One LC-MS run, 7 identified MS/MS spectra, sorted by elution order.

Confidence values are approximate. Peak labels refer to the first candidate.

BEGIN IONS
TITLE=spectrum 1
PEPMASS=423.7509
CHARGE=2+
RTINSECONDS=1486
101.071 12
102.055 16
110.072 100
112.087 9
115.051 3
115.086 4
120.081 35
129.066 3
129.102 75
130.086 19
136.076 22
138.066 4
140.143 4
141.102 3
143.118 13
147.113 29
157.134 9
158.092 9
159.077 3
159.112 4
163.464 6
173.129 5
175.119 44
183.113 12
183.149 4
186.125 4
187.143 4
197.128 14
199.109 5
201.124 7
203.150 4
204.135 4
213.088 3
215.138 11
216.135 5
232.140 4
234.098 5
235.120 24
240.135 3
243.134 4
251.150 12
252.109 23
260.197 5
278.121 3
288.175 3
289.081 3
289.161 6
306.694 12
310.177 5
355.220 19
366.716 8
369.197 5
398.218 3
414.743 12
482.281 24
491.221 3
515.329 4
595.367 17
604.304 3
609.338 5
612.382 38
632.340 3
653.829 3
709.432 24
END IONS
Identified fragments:
imm(Q)	101.071
imm(H)	110.072
imm(R-NH3)	112.087
y1-NH3+	158.092
y1+	175.119
b2+	235.120
y5++	306.694
y6++	355.220
precursor-H2O++	414.743
y4+	515.329
y5+	612.382
y6+	709.432
Possible identities:
1. HPPLQVR - good
Explained intensity: 39%
Backbone bonds with an ion: 4 of 6

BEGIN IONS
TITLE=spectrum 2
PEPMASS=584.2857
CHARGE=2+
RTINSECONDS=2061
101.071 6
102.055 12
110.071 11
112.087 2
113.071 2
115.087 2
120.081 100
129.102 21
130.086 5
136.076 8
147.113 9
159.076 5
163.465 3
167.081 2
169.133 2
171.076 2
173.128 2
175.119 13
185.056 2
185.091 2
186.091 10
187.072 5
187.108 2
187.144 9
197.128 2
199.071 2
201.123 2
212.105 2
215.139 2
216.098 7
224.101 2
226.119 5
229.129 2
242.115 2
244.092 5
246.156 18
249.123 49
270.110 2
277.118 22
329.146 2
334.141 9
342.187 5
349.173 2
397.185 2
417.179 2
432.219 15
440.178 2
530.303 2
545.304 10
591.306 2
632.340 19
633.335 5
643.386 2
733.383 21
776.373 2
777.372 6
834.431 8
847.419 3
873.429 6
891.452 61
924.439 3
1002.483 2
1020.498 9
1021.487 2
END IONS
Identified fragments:
imm(E)	102.055
imm(R-NH3)	112.087
imm(F)	120.081
internal-GT	159.076
internal-SL-CO	173.128
y1+	175.119
internal-EG	187.072
internal-SL	201.123
y2-NH3+	229.129
y2+	246.156
a2+	249.123
b2+	277.118
b3+	334.141
b4-H2O+	417.179
y4+	432.219
y5+	545.304
y6+	632.340
y7+	733.383
y8+	834.431
y9+	891.452
y10-H2O+	1002.483
y10+	1020.498
Possible identities:
1. FEGTTSLGEAR - firm
Explained intensity: 69%
Backbone bonds with an ion: 9 of 10

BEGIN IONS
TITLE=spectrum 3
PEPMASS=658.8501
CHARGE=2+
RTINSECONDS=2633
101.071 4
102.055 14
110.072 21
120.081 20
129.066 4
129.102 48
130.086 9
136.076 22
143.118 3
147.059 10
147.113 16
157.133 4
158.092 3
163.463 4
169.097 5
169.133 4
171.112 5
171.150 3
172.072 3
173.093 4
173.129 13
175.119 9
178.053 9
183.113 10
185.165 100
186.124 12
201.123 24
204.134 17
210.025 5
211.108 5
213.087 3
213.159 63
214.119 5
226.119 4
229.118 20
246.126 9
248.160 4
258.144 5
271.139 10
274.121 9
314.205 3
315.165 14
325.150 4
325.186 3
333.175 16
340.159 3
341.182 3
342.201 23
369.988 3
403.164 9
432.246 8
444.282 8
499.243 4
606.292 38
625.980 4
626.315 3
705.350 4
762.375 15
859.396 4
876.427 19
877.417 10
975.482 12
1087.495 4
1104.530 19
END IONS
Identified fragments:
imm(E)	102.055
y1-H2O+	129.102
y1-NH3+	130.086
y1+	147.113
internal-NG	172.072
a2+	185.165
y2-H2O+	186.124
internal-VE-CO	201.123
y2+	204.134
internal-VE-H2O	211.108
b2+	213.159
internal-VN	214.119
internal-VE	229.118
internal-VC[+71.0371]-CO	246.126
internal-VNG	271.139
internal-VC[+71.0371]	274.121
a3+	314.205
y3-H2O+	315.165
y3+	333.175
b3+	342.201
internal-C[+71.0371]VE	403.164
y4+	432.246
y5+	606.292
y6+	705.350
y7+	762.375
y8-NH3+	859.396
y8+	876.427
y9+	975.482
y10-NH3+	1087.495
y10+	1104.530
Possible identities:
1. IVEVNGVC[+71.0371]VEGK - good

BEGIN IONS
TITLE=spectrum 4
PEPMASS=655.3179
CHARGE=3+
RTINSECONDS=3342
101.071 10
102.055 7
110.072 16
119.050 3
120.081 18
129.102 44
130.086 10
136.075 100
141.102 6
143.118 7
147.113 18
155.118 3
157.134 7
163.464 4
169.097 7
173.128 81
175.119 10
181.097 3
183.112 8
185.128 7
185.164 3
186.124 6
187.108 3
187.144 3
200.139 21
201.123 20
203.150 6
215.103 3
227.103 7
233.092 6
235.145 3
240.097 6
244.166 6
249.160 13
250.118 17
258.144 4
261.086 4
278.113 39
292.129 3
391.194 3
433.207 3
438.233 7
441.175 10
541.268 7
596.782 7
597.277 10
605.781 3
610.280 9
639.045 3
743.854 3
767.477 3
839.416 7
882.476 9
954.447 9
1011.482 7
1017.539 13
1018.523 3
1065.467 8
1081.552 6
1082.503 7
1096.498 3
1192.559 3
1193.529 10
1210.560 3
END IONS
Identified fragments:
imm(Q)	101.071
y1-H2O+	129.102
y1-NH3+	130.086
imm(Y)	136.075
y1+	147.113
a2+	173.128
b2-H2O+	183.112
internal-KG	186.124
b2+	201.123
internal-YN-CO	250.118
y2-NH3+	258.144
internal-YN	278.113
internal-YQ	292.129
internal-LYN	391.194
y3+	438.233
internal-YNY	441.175
y10-H2O++	596.782
y10-NH3++	597.277
y10++	605.781
y5+	610.280
y12++	743.854
y7+	839.416
y8+	954.447
y9-NH3+	1065.467
y9+	1082.503
y10-H2O+	1192.559
y10-NH3+	1193.529
y10+	1210.560
Possible identities:
1. SLYNYIQQDTKGDYQK - firm
Explained intensity: 66%
Backbone bonds with an ion: 9 of 15
Protein's organism: Sus scrofa

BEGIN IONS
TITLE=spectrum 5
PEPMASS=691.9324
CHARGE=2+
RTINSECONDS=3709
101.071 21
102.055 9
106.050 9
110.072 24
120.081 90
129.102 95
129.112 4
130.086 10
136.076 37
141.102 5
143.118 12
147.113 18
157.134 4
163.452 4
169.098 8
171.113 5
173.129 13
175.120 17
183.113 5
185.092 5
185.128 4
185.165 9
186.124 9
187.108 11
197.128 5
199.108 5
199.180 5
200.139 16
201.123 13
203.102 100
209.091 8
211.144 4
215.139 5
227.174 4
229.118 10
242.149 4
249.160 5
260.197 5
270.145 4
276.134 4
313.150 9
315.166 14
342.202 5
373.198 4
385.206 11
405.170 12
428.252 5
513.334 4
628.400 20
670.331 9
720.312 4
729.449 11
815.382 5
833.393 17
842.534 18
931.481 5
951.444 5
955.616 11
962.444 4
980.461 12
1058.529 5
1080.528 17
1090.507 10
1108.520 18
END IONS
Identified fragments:
y1-H2O+	129.102
y1-NH3+	130.086
y1+	147.113
b2-NH3+	183.113
b2+	200.139
y2+	260.197
b3+	315.166
b4+	428.252
y5-H2O+	513.334
y6+	628.400
y7+	729.449
y8+	842.534
y9+	955.616
Possible identities:
1. AKDLIITPATVLK - firm
Explained intensity: 27%
Backbone bonds with an ion: 8 of 12

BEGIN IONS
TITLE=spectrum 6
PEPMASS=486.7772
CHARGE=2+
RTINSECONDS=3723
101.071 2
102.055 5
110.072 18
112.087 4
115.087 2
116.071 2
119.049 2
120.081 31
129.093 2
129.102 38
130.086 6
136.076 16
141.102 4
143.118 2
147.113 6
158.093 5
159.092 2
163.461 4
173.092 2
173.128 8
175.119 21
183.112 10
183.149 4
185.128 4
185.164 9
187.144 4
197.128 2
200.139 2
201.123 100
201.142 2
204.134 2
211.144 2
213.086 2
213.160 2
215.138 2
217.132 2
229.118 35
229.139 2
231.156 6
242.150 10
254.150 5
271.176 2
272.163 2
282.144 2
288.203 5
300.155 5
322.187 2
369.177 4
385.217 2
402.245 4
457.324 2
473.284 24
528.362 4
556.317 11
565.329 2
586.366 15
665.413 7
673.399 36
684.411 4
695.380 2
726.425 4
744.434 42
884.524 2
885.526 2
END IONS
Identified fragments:
imm(R-NH3)	112.087
y1-NH3+	158.093
y1+	175.119
internal-LA	185.128
a2+	201.123
b2+	229.118
y2-NH3+	271.176
a3+	272.163
b3-H2O+	282.144
y2+	288.203
b3+	300.155
b4-H2O+	369.177
y3-NH3+	385.217
y3+	402.245
y4+	473.284
y5+	586.366
y6+	673.399
y7-H2O+	726.425
y7+	744.434
Possible identities:
1. DLASIANLR - firm
Explained intensity: 55%
Backbone bonds with an ion: 7 of 8

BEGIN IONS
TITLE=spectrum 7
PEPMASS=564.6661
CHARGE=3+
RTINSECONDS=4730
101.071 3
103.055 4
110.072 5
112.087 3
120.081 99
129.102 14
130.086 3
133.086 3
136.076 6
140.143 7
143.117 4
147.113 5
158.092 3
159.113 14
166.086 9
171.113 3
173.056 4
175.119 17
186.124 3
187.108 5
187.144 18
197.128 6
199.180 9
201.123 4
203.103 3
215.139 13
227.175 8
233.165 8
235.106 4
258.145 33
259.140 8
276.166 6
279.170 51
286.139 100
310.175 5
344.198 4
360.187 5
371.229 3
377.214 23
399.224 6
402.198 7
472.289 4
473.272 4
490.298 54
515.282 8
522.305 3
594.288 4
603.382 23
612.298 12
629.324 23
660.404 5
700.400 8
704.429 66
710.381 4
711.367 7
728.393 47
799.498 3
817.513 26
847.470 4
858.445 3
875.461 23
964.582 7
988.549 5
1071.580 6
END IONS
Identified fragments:
imm(R-NH3)	112.087
imm(F)	120.081
y1-NH3+	158.092
y1+	175.119
b2+	186.124
internal-IT-CO	187.144
internal-IT-H2O	197.128
internal-IL-CO	199.180
internal-TT	203.103
internal-IT	215.139
internal-IL	227.175
b5++	258.145
y2-NH3+	259.140
y2+	276.166
y3-NH3+	360.187
y3+	377.214
b4+	402.198
y4-H2O+	472.289
y4-NH3+	473.272
y4+	490.298
b5+	515.282
y5+	603.382
b6-NH3+	612.298
b6+	629.324
b13-NH3++	700.400
y6+	704.429
b7-H2O+	710.381
b7-NH3+	711.367
b7+	728.393
y7-H2O+	799.498
y7+	817.513
a8+	847.470
b8+	875.461
y8+	964.582
b9+	988.549
b10-H2O+	1071.580
Possible identities:
1. KGTDLNVFITILTTR - good
Explained intensity: 67%
Backbone bonds with an ion: 12 of 14

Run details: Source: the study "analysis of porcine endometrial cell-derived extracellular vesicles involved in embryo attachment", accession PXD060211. Organism of origin: Sus scrofa domesticus. For digestion, trypsin was used. Instrument for these spectra: Q Exactive.